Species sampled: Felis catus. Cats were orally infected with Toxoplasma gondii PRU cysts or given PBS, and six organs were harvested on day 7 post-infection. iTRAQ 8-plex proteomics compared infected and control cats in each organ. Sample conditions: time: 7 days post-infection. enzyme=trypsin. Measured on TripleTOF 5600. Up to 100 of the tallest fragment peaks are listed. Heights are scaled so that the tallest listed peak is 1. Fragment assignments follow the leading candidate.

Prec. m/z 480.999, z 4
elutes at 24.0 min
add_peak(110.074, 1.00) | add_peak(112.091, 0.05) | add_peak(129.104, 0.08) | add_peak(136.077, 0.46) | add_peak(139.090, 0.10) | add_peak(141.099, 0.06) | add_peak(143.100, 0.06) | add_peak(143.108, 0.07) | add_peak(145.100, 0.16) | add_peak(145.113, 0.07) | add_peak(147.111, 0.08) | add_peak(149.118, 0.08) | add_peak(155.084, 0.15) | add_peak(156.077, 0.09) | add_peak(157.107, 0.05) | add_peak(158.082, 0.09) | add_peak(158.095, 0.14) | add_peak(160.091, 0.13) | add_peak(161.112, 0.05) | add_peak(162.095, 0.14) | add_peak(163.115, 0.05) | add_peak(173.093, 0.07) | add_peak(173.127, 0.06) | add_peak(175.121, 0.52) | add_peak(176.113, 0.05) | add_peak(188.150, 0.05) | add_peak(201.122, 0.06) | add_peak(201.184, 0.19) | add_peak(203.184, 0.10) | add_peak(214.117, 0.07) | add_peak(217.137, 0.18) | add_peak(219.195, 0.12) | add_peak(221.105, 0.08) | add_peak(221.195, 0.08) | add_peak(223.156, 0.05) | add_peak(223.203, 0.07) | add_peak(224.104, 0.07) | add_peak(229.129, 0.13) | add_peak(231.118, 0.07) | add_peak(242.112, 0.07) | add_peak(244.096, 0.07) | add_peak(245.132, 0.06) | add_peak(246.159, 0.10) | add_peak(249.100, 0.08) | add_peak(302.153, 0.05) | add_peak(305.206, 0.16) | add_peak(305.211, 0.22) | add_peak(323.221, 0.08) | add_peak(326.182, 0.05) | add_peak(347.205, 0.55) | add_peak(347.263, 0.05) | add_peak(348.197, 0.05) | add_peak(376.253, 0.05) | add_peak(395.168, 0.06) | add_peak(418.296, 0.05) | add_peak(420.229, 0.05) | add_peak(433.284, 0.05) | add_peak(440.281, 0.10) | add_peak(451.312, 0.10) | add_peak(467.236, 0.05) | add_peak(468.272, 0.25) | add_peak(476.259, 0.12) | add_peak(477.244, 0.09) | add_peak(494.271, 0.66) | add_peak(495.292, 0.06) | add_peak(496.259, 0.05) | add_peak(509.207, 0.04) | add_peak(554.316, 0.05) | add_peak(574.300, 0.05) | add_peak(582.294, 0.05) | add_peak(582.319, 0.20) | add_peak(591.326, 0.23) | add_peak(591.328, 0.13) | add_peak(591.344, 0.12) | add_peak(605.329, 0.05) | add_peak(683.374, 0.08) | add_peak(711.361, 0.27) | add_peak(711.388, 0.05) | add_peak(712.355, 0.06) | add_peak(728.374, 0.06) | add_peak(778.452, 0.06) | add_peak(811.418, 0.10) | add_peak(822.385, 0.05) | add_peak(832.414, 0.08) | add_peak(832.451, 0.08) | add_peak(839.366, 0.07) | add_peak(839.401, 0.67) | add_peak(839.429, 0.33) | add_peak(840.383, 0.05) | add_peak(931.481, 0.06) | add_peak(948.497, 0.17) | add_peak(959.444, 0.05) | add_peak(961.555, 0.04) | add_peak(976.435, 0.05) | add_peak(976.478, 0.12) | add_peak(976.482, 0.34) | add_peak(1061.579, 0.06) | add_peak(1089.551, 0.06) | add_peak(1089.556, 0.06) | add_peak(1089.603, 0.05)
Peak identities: 175.121 = y1 +R, 246.159 = y2 +A, 347.205 = y3 +T, 494.271 = y4 +F, 591.326 = y5 +P, 468.272 = b1 +[iTRAQ8plex]-Y, 582.319 = b2 +N, 711.361 = b3 +E, 839.429 = b4 +Q, 976.478 = b5 +H, 1089.556 = b6 +I, 157.107 = y1-H2O, 158.095 = y1-NH3, 229.129 = y2-NH3, 476.259 = y4-H2O, 477.244 = y4-NH3, 574.300 = y5-NH3, 822.385 = b4-NH3, 959.444 = b5-NH3, 440.281 = a1, 554.316 = a2, 683.374 = a3, 173.093 = internal-TA, 224.104 = internal-PGS-H2O, 242.112 = internal-PGS, 395.168 = internal-EQH, 509.207 = internal-NEQH, 110.074 = Imm-H, 136.077 = Imm-Y, 305.211 = intact tag
First choice: [iTRAQ8plex]-YNEQHIPGSPFTAR (very strong)
PTMs: an iTRAQ 8-plex tag on the N-terminus
Theoretical neutral mass: 1919.9797 Da
Bonds covered: 11 of 13
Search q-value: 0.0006
Measured neutral mass: 1919.967 Da
Order not fixed by the main ion series: P7-S9